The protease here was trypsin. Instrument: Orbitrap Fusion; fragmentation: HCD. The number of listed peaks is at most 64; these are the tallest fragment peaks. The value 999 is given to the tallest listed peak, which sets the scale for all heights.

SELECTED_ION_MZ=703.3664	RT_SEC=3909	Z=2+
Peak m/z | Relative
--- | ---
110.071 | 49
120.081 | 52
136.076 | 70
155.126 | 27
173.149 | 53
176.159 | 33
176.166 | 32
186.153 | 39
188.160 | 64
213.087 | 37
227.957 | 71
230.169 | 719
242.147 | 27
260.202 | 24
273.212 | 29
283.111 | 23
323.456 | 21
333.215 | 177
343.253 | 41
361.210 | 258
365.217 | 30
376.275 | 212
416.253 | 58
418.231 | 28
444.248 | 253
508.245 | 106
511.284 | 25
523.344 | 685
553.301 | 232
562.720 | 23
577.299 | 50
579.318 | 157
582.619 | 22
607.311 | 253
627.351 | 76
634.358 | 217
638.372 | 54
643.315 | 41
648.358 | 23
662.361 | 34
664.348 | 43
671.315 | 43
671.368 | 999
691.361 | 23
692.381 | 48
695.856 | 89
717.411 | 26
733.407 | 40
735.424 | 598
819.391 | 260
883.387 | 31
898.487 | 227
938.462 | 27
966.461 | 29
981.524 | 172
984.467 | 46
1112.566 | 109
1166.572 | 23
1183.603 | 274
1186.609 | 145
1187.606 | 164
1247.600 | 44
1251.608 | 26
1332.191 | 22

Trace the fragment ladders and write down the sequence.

Converting the precursor at m/z 703.3664 (2+) to neutral mass gives 1404.718 Da.

y ladder, starting at 19.018 for water plus a proton, read from the C-terminus:
y1 376.275: +357.257 = K(+229.16)
y2 523.344: +147.069 = F
y3 638.372: +115.028 = D
y4 735.424: +97.052 = P
y5 898.487: +163.063 = Y
Last y ion to whole peptide (MH+): 507.24 = a gap that could be D + Y, or M + M(+15.99), after taking off the terminal +229.16

From a start of one proton (1.007), the b ions read from the N-terminal end:
b1 361.210: +360.203 = M with the terminal +229.16
b2 508.245: +147.035 = M(+15.99)
b3 671.315: +163.070 = Y
b5 883.387: +212.072 = a gap that could be D + P
MH+ less water exceeds the last b ion by 504.33, corresponding to a gap that could be F + K(+229.16)

The match is the peptide (+229.16)-MM(+15.99)YPDFK(+229.16). Its calculated mass is 1404.719 Da.

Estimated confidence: 0.98
Assigned peaks: 120.081 -> Imm-F, 136.076 -> Imm-Y, 230.169 -> whole tag, 333.215 -> a1, 361.210 -> b1, 376.275 -> y1, 444.248 -> b2-CH4SO, 508.245 -> b2, 523.344 -> y2, 607.311 -> b3-CH4SO, 638.372 -> y3, 643.315 -> a3, 671.315 -> b3, 671.368 -> precursor-CH4SO++, 717.411 -> y4-H2O, 735.424 -> y4, 819.391 -> b5-CH4SO, 883.387 -> b5, 898.487 -> y5, 966.461 -> b6-CH4SO, 981.524 -> y6-CH4SO